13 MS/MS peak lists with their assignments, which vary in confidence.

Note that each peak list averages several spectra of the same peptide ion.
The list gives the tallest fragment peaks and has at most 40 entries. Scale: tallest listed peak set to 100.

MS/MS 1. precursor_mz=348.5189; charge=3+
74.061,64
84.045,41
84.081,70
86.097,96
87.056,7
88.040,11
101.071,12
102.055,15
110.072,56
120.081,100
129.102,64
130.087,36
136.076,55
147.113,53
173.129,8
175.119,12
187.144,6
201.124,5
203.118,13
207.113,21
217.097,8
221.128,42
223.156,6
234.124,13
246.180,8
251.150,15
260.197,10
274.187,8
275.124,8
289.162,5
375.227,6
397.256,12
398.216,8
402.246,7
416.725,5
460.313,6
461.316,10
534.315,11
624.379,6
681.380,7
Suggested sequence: TFNFHHLK
Certainty: 99%
Marked peaks:
- 147.113: y1+ +K
- 74.061: y1++
- 260.197: y2+ +L
- 397.256: y3+ +H
- 534.315: y4+ +H
- 681.380: y5+ +F
- 398.216: y6++ +N
- 129.102: y1-H2O+
- 130.087: y1-NH3+
- 221.128: a2+
- 223.156: internal-HL-CO
- 251.150: internal-HL
- 275.124: internal-HH
- 84.081: imm K-NH3
- 86.097: imm L/I
- 87.056: imm N
- 110.072: imm H
- 120.081: imm F

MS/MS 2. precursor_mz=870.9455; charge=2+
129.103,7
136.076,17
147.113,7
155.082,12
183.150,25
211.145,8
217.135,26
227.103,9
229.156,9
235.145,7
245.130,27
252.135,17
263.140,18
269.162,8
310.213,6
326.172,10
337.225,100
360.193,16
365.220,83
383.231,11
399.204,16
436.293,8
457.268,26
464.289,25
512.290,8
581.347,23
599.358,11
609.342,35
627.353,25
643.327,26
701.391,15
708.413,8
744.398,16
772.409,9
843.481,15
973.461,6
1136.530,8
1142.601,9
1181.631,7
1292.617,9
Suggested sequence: SSLSGQSMSEIFLNIK
Certainty: 60%
Competing matches: anything else [40%]
Marked peaks:
- 147.113: y1+ +K
- 1181.631: y10+
- 129.103: y1-H2O+
- 1292.617: y11-NH3+

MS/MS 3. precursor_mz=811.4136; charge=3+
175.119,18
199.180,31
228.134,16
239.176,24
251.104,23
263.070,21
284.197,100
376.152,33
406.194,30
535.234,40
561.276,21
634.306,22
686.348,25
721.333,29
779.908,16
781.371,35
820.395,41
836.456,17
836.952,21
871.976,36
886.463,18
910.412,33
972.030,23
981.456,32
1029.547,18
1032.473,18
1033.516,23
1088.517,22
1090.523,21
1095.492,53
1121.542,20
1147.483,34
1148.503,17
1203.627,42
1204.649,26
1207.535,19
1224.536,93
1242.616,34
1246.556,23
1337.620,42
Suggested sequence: TGN[Deamidated]TDSLALQNIGLETDSRGQLK
Certainty: 90%
Marked peaks:
- 1033.516: y9+
- 1203.627: y11+ +GL
- 779.908: y14++ +QNI
- 836.456: y15++ +L
- 871.976: y16++ +A
- 972.030: y18++ +SL
- 1029.547: y19++ +D
- 886.463: y8-H2O+
- 836.952: y15++ iso1
- 1204.649: y11+ iso1

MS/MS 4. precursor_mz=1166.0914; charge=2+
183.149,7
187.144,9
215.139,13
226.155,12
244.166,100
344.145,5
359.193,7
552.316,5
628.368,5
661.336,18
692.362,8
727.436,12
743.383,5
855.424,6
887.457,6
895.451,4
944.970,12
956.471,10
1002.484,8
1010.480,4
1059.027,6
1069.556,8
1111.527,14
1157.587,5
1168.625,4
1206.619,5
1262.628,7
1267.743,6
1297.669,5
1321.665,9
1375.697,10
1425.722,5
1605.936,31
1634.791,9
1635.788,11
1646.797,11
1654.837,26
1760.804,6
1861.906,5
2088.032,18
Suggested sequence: TLLN[Deamidated]DKGYQEVITYSFVDPK
Certainty: 99%
Marked peaks:
- 244.166: y2+ +PK
- 359.193: y3+ +D
- 692.362: y6+ +SFV
- 855.424: y7+ +Y
- 956.471: y8+ +T
- 1069.556: y9+ +I
- 1168.625: y10+ +V
- 1297.669: y11+ +E
- 1425.722: y12+ +Q
- 887.457: y15++ +KGY
- 944.970: y16++ +D
- 1002.484: y17++ +N[Deamidated]
- 1059.027: y18++ +L
- 215.139: b2+ +TL
- 1262.628: b11+
- 2088.032: b18+
- 226.155: y2-H2O+
- 187.144: a2+
- 1157.587: precursor-NH3++
- 344.145: internal-LN[Deamidated]D

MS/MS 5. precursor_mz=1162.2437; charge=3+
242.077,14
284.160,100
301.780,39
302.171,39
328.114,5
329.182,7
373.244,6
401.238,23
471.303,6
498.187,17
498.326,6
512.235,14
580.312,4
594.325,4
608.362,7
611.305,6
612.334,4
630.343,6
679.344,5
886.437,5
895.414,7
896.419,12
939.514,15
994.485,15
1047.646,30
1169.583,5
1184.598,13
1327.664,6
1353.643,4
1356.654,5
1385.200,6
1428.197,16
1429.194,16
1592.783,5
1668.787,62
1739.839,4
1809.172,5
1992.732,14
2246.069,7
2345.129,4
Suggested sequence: STIVQTPDDAIVAGFTSIPSQGDNMPAYHARPK
Certainty: 90%
Marked peaks:
- 471.303: y4+
- 608.362: y5+ +H
- 939.514: y8+ +PAY
- 1184.598: y10+ +NM
- 1356.654: y12+ +GD
- 1668.787: y15+ +PSQ
- 1428.197: y27++
- 302.171: b3+ +STI
- 401.238: b4+ +V
- 630.343: b6+ +QT
- 284.160: b3-H2O+
- 612.334: b6-H2O+
- 373.244: a4+
- 328.114: internal-PDD
- 329.182: internal-VQT
- 512.235: internal-PDDAI
- 611.305: internal-PDDAIV

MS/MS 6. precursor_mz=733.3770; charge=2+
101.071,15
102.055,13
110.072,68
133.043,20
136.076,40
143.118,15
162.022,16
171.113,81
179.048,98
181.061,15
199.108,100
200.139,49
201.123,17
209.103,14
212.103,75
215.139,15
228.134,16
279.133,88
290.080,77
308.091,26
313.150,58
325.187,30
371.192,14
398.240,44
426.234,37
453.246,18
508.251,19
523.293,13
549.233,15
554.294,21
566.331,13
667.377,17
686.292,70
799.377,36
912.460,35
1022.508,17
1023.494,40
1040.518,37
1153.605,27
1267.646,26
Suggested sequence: TPNIQIIHAGLEC[Carbamidomethyl]
Certainty: 99%
Marked peaks:
- 179.048: y1+ +C[Carbamidomethyl]
- 308.091: y2+ +E
- 549.233: y5+ +AGL
- 686.292: y6+ +H
- 799.377: y7+ +I
- 912.460: y8+ +I
- 1040.518: y9+ +Q
- 1153.605: y10+ +I
- 1267.646: y11+ +N
- 199.108: b2+ +TP
- 313.150: b3+ +N
- 426.234: b4+ +I
- 554.294: b5+ +Q
- 667.377: b6+ +I
- 523.293: b10++
- 290.080: y2-H2O+
- 1022.508: y9-H2O+
- 1023.494: y9-NH3+
- 171.113: a2+
- 398.240: a4+
- 200.139: internal-NI-CO
- 209.103: internal-HA
- 212.103: internal-PN
- 228.134: internal-NI
- 325.187: internal-PNI
- 371.192: internal-AGLE
- 453.246: internal-PNIQ
- 566.331: internal-PNIQI
- 101.071: imm Q
- 102.055: imm E
- 110.072: imm H
- 133.043: imm C(cam)

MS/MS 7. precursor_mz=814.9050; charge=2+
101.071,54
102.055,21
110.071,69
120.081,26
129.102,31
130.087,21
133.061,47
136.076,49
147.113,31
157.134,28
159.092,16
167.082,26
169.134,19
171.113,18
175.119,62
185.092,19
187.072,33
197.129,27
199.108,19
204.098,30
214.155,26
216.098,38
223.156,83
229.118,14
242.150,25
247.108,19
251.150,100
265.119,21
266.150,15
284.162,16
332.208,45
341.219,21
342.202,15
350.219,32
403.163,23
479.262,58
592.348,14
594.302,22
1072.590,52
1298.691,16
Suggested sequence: TNN[Deamidated]PEPGFQLINQR
Certainty: 85%
Competing matches: anything else [15%]
Marked peaks:
- 175.119: y1+ +R
- 1072.590: y9+
- 1298.691: y11+ +PE
- 216.098: b2+ +TN
- 101.071: imm Q
- 102.055: imm E
- 120.081: imm F

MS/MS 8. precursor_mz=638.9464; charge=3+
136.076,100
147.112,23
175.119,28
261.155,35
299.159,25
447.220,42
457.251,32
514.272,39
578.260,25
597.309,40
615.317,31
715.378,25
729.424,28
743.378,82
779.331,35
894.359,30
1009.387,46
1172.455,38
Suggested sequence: TRGAAGTQYDDSNMGQN[Deamidated]K
Certainty: 95%
Marked peaks:
- 147.112: y1+ +K
- 447.220: y4+ +GQN[Deamidated]
- 578.260: y5+ +M
- 779.331: y7+ +SN
- 894.359: y8+ +D
- 1009.387: y9+ +D
- 1172.455: y10+ +Y
- 457.251: b5+
- 514.272: b6+ +G
- 615.317: b7+ +T
- 743.378: b8+ +Q
- 597.309: b7-H2O+
- 299.159: b7-H2O++
- 715.378: a8+
- 136.076: imm Y

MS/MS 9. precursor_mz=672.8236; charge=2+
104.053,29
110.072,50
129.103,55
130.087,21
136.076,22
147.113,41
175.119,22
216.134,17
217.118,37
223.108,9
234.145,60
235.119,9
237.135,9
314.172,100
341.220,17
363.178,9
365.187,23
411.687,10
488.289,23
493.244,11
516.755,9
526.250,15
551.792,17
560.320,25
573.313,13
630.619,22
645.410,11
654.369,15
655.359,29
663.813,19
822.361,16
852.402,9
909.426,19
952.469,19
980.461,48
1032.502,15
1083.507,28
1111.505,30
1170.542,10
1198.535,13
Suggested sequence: SYRGMGSLGAMSK
Certainty: 90%
Marked peaks:
- 147.113: y1+ +K
- 234.145: y2+ +S
- 365.187: y3+ +M
- 493.244: y5+ +GA
- 852.402: b8+
- 909.426: b9+ +G
- 980.461: b10+ +A
- 1111.505: b11+ +M
- 1198.535: b12+ +S
- 129.103: y1-H2O+
- 130.087: y1-NH3+
- 216.134: y2-H2O+
- 217.118: y2-NH3+
- 223.108: a2+
- 952.469: a10+
- 1083.507: a11+
- 1170.542: a12+
- 663.813: precursor-H2O++
- 104.053: imm M
- 136.076: imm Y

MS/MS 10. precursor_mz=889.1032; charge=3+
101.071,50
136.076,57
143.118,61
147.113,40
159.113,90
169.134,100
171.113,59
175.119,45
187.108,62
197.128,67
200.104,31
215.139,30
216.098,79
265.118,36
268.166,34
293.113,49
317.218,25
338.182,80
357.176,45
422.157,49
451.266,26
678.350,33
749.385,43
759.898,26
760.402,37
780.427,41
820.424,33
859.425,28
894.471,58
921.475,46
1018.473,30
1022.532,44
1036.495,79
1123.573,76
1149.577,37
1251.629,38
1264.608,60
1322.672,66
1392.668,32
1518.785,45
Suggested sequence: SVSTLESEN[Deamidated]AQPVAQTQNSELIYR
Certainty: 95%
Marked peaks:
- 175.119: y1+ +R
- 338.182: y2+ +Y
- 451.266: y3+ +I
- 780.427: y6+ +SEL
- 894.471: y7+ +N
- 1022.532: y8+ +Q
- 1123.573: y9+ +T
- 1251.629: y10+ +Q
- 1322.672: y11+ +A
- 1518.785: y13+ +PV
- 759.898: y13++
- 187.108: b2+ +SV
- 357.176: b4-H2O+
- 159.113: a2+
- 143.118: internal-VA-CO
- 169.134: internal-PV-CO
- 171.113: internal-VA
- 197.128: internal-PV
- 200.104: internal-AQ
- 215.139: internal-TL
- 268.166: internal-PVA
- 101.071: imm Q
- 136.076: imm Y
- 760.402: y13++ iso1

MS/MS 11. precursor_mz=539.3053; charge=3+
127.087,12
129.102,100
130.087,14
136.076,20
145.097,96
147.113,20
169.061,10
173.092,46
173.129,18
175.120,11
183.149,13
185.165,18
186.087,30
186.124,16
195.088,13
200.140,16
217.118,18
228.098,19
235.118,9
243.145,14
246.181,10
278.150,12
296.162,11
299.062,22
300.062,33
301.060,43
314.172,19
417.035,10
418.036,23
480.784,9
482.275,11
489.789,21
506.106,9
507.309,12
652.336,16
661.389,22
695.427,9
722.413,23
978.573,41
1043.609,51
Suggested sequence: TAGTGGKPATLSTGAVVK
Certainty: 90%
Marked peaks:
- 147.113: y1+ +K
- 246.181: y2+ +V
- 173.129: y3++ +V
- 661.389: y7+
- 1043.609: y11+
- 722.413: y16++
- 173.092: b2+ +TA
- 129.102: y1-H2O+
- 130.087: y1-NH3+
- 278.150: b7-H2O++
- 652.336: b8-H2O+
- 145.097: a2+
- 243.145: internal-GGK

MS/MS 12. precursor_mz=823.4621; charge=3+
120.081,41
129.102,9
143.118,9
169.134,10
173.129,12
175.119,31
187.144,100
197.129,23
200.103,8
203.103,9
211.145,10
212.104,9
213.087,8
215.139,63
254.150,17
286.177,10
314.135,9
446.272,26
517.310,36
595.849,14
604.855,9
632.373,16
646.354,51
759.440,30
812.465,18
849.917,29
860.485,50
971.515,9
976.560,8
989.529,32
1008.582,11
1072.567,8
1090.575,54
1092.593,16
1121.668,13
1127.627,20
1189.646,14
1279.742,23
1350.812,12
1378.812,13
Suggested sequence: TLAQELRPVISAVTETIEAGTLR
Certainty: 99%
Marked peaks:
- 175.119: y1+ +R
- 446.272: y4+ +GTL
- 517.310: y5+ +A
- 646.354: y6+ +E
- 759.440: y7+ +I
- 860.485: y8+ +T
- 989.529: y9+ +E
- 1090.575: y10+ +T
- 1189.646: y11+ +V
- 1127.627: y21++
- 215.139: b2+ +TL
- 286.177: b3+ +A
- 812.465: b7+
- 1008.582: b9+ +PV
- 1121.668: b10+ +I
- 604.855: b11++ +S
- 1279.742: b12+ +A
- 1378.812: b13+ +V
- 971.515: y9-H2O+
- 1072.567: y10-H2O+
- 197.129: b2-H2O+
- 595.849: b11-H2O++
- 187.144: a2+
- 1350.812: a13+
- 200.103: internal-AQ

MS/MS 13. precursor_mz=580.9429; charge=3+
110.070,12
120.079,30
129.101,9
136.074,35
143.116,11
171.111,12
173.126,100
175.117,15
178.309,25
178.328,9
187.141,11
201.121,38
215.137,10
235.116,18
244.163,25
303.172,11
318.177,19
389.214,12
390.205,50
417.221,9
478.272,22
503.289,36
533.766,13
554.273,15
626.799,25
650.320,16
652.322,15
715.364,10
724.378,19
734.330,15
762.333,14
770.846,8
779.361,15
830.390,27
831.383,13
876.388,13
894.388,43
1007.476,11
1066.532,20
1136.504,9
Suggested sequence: TVLGSM[Oxidation]ELDEM[Oxidation]LSQR
Certainty: 99%
Marked peaks:
- 175.117: y1+ +R
- 303.172: y2+ +Q
- 390.205: y3+ +S
- 503.289: y4+ +L
- 650.320: y5+ +M[Oxidation]
- 779.361: y6+ +E
- 894.388: y7+ +D
- 1007.476: y8+ +L
- 1136.504: y9+ +E
- 770.846: y13++
- 201.121: b2+ +TV
- 734.330: b7+
- 715.364: y6-CH4SO+
- 762.333: y6-NH3+
- 830.390: y7-CH4SO+
- 173.126: a2+
- 143.116: internal-LG-CO
- 171.111: internal-LG
- 831.383: y7-CH4SO+ iso1

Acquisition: The sample was sourced from Escherichia coli. Which fragmentation method? HCD.